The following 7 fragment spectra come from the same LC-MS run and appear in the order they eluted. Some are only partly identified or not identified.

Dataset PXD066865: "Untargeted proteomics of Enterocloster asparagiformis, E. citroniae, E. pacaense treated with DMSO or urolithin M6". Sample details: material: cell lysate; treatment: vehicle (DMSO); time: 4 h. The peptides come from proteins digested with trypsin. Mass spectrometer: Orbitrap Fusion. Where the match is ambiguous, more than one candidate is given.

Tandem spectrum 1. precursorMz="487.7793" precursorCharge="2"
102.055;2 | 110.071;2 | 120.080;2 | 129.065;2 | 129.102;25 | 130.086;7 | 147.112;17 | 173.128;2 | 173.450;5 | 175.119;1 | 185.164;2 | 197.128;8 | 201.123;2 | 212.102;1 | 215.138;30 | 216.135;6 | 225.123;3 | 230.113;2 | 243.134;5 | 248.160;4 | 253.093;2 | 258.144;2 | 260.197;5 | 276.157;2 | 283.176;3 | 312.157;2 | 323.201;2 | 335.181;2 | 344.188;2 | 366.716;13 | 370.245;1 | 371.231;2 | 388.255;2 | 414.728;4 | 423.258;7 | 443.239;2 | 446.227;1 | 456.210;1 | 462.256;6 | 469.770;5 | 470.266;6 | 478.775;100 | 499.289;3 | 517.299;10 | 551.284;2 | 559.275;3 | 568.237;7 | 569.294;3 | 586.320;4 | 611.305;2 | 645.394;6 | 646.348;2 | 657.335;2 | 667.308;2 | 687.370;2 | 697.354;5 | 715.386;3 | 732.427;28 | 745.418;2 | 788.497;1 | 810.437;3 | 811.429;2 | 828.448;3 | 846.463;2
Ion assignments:
* 147.112 = y1
* 260.197 = y2
* 388.255 = y3
* 517.299 = y4
* 645.394 = y5
* 323.201 = y5^2
* 732.427 = y6
* 366.716 = y6^2
* 423.258 = y7^2
* 243.134 = b2
* 828.448 = b7
* 414.728 = b7^2
* 129.102 = y1-H2O
* 130.086 = y1-NH3
* 370.245 = y3-H2O
* 371.231 = y3-NH3
* 499.289 = y4-H2O
* 225.123 = b2-H2O
* 312.157 = b3-H2O
* 569.294 = b5-H2O
* 697.354 = b6-H2O
* 810.437 = b7-H2O
* 811.429 = b7-NH3
* 102.055 = a1
* 215.138 = a2
* 478.775 = parent-H2O^2
* 173.128 = internal LS-CO
* 201.123 = internal LS
* 216.135 = internal SK
* 258.144 = internal KE
Top candidate: ELSKEQLK
Probability correct: 90%
Precursor mass error: -0.4 ppm | Matched intensity: 76% | Cleavages seen: 7 of 7 | Measured neutral mass: 973.544 Da | Stretches of unproven order: none

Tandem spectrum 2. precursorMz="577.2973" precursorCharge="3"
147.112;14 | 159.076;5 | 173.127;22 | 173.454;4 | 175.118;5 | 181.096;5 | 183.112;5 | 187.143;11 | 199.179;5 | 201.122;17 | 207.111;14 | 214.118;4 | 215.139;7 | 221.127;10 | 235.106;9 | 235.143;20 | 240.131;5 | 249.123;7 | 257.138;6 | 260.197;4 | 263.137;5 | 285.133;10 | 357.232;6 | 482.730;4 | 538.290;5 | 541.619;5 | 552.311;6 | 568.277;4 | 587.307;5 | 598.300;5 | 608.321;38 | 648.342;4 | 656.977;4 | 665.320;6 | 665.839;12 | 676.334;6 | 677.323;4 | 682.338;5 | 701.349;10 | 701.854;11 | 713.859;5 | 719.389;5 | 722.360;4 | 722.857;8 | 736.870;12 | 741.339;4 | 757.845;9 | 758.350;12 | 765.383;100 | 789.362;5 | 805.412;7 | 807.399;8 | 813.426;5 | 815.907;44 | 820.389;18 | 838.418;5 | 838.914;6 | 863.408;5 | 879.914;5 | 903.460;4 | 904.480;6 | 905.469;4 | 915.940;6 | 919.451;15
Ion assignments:
* 147.112 = y1
* 260.197 = y2
* 608.321 = y10^2
* 665.839 = y11^2
* 701.349 = y12^2
* 736.870 = y13^2
* 765.383 = y14^2
* 815.907 = y15^2
* 201.122 = b2
* 807.399 = y15-NH3^2
* 183.112 = b2-H2O
* 240.131 = b3-H2O
* 173.127 = a2
* 159.076 = internal TG
* 187.143 = internal TL-CO
* 215.139 = internal TL
* 701.854 = y12^2+i
Top candidate: VTGAADPTRPLC[+58.0055]ETLK
Probability correct: 90%
Organism: Enterocloster citroniae | Measured neutral mass: 1728.870 Da

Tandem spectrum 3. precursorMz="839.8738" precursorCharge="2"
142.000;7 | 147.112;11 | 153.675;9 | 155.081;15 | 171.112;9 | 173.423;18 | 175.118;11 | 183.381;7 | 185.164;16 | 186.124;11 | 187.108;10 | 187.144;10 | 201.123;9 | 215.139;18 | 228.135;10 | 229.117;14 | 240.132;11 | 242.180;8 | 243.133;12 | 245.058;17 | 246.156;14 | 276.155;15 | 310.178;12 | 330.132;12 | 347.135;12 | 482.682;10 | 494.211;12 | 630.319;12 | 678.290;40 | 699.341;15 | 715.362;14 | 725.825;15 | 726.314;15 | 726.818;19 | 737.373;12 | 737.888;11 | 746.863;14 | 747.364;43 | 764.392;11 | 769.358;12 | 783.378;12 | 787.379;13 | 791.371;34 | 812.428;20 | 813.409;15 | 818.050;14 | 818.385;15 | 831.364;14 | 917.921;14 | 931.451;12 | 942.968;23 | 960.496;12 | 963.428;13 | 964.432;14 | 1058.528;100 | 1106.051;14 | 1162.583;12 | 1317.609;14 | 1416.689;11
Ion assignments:
* 175.118 = y1
* 246.156 = y2
* 678.290 = y6
* 791.371 = y7
* 1058.528 = y10
* 1317.609 = y13
* 1416.689 = y14
* 245.058 = b2-H2O
* 831.364 = parent-NH3^2
Top candidate: C[+58.0055]TVDGSPAVIGVC[+58.0055]DAR
Probability correct: 90%
Organism: [Clostridium] asparagiforme | Measured neutral mass: 1677.733 Da

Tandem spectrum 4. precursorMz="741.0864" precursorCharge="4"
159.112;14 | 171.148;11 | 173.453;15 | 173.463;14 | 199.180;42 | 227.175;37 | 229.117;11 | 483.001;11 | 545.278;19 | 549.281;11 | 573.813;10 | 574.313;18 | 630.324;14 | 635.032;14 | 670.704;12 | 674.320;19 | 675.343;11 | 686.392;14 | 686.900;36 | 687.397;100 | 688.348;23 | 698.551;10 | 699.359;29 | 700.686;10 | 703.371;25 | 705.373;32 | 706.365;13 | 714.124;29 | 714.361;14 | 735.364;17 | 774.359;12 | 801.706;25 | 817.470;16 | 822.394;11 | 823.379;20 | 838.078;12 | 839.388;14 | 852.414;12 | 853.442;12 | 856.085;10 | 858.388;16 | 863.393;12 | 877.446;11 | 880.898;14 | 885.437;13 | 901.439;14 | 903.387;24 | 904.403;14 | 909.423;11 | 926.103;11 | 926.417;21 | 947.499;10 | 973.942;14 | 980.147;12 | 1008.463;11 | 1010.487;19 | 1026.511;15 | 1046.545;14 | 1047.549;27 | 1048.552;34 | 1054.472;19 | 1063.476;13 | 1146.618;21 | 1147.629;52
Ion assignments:
* 545.278 = y5
* 674.320 = y6
* 823.379 = y14^2
* 880.898 = y15^2
* 903.387 = b8
* 1054.472 = b19-NH3^2
* 159.112 = a2
Top candidate: SVTSHFEDIGQDLENHDVTYENGQAR
Probability correct: 60%
Next best: anything else (40%)
Measured neutral mass: 2960.316 Da

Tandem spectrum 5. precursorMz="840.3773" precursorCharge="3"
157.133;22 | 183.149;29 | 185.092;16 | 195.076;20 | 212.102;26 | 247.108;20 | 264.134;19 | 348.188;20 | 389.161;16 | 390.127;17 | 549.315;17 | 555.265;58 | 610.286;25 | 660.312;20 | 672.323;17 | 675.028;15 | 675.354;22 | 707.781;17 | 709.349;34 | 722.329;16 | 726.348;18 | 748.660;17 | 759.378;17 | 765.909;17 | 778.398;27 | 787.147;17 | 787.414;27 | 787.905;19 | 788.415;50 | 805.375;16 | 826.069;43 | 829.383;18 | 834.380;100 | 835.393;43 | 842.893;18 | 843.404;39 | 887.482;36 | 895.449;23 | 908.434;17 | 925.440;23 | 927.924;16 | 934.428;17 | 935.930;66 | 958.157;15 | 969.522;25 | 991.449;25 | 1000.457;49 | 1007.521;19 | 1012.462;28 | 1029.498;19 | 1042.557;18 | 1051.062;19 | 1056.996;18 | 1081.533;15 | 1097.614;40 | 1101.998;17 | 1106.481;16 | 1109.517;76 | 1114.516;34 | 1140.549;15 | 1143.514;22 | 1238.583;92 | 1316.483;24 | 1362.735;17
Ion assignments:
* 348.188 = y3
* 610.286 = y5
* 709.349 = y6
* 895.449 = y8
* 1143.514 = y10
* 722.329 = y13^2
* 842.893 = y15^2
* 935.930 = y17^2
* 1000.457 = y18^2
* 1056.996 = y19^2
* 1114.516 = y20^2
* 991.449 = y18-H2O^2
* 390.127 = b3-NH3
* 264.134 = a2
* 834.380 = parent-H2O^3
Top candidate: QYDLEGELQGDKSC[+58.0055]SVVFDNSK
Probability correct: 90%
Organism: Enterocloster hominis | Measured neutral mass: 2518.110 Da

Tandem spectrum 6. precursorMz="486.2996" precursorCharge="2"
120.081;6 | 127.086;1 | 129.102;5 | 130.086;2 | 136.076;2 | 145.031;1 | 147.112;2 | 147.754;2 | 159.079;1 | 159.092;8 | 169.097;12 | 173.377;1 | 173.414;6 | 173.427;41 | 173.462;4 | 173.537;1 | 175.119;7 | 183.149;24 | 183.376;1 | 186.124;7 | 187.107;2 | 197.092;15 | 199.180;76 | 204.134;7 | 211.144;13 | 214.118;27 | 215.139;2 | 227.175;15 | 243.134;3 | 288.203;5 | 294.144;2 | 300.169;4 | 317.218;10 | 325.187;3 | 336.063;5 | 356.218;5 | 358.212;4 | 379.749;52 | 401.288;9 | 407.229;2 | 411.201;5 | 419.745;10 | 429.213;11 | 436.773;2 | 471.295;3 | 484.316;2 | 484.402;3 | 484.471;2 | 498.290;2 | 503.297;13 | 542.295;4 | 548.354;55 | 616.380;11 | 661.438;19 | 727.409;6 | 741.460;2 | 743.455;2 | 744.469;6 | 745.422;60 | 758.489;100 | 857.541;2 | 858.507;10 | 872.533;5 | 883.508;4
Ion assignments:
* 147.112 = y1
* 204.134 = y2
* 317.218 = y3
* 503.297 = y4
* 616.380 = y5
* 745.422 = y6
* 858.507 = y7
* 227.175 = b2
* 356.218 = b3
* 129.102 = y1-H2O
* 130.086 = y1-NH3
* 186.124 = y2-H2O
* 187.107 = y2-NH3
* 727.409 = y6-H2O
* 199.180 = a2
* 411.201 = internal EIW-H2O
* 429.213 = internal EIW
* 542.295 = internal IEIW
* 159.092 = immonium W
Top candidate: LIEIWLGK
Probability correct: 99%
Precursor mass error: -0.5 ppm | Matched intensity: 35% | Cleavages seen: 7 of 7 | Organism: [Clostridium] asparagiforme | Measured neutral mass: 970.585 Da | Stretches of unproven order: none
Likely also present: VNPLFILR/2 at m/z 486.31, with y1 175.119, b2 214.118, y2 288.203, y3 401.288, y4 548.354, y5 661.438, y6 758.489, y7 872.533

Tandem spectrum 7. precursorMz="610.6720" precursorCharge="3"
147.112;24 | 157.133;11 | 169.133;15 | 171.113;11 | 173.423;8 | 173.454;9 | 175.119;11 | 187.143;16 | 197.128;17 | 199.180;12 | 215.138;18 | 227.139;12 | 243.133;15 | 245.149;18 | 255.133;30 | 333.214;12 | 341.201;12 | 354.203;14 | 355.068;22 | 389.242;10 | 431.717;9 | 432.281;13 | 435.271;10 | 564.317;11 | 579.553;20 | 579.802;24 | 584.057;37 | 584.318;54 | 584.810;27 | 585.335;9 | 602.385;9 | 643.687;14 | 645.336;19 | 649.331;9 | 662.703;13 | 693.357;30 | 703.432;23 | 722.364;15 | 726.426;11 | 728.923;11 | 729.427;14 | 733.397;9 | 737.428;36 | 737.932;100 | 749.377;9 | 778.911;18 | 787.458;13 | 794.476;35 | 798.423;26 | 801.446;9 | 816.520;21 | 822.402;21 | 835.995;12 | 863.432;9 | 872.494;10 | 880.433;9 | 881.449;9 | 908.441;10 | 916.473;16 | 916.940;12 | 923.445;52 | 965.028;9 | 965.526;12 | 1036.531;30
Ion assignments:
* 175.119 = y1
* 435.271 = y3
* 564.317 = y4
* 693.357 = y5
* 822.402 = y6
* 923.445 = y7
* 1036.531 = y8
* 341.201 = b7^2
* 794.476 = b8
Top candidate: AKDLGVPIITEEEFLR
Probability correct: 99%
Precursor mass error: +0.4 ppm | Matched intensity: 18% | Cleavages seen: 8 of 15 | Organism: [Clostridium] asparagiforme | Measured neutral mass: 1828.994 Da | Stretches of unproven order: A1-P7, F14-L15